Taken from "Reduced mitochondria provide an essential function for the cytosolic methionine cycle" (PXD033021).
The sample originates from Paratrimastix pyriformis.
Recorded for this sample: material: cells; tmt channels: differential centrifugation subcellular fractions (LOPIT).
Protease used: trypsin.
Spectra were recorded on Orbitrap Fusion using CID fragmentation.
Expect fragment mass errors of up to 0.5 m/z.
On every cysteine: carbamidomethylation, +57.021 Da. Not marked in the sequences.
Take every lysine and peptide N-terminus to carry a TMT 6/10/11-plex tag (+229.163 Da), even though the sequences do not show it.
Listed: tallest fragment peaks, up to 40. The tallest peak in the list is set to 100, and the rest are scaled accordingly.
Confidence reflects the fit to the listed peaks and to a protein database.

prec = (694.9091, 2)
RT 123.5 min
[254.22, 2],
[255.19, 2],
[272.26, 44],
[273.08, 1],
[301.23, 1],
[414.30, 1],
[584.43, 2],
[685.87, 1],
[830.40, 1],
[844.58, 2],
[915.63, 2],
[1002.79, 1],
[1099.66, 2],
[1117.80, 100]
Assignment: AIGLLFASDPR
How sure: 99%
Runners-up: -
Molecular formula: C61[13C]4H106N15[15N]O17
Mass error: +0.7 ppm
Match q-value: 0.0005
Protein match: 26S proteasome non-ATPase regulatory subunit 2 (PAPYR_8540, A0ABQ8UAF9)
Observed mass: 1387.804 Da
Termini: one end was not made by the enzyme
Peaks accounted for:
272.26	y2 +PR
301.23	b1 +A
414.30	b2 +I
584.43	b4 +GL
844.58	b6 +LF
915.63	b7 +A
1117.80	b9 +SD
254.22	y2-H2O
1099.66	b9-H2O